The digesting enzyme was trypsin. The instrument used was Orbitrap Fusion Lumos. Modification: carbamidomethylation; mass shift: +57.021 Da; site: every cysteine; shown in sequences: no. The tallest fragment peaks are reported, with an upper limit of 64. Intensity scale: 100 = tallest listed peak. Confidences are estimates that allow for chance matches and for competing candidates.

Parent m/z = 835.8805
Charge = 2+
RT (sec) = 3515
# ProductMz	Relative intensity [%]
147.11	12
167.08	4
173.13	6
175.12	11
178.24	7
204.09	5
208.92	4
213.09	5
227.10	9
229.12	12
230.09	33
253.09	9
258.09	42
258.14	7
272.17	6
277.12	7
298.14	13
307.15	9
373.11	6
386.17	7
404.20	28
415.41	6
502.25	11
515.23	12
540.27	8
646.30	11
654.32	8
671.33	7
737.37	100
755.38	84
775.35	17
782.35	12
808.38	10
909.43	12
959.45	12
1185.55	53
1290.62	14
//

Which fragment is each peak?
y1 (147.11) | b2 (229.12) | PEA internal (298.14) | y2 (307.15) | y3 (404.20) | y4-17 (515.23) | PEALE internal (540.27) | y5 (646.30) | y6 (775.35) | y8 (959.45) | y10 (1185.55)

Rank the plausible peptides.
IDPCPEALENQPCK
Probability: 0.99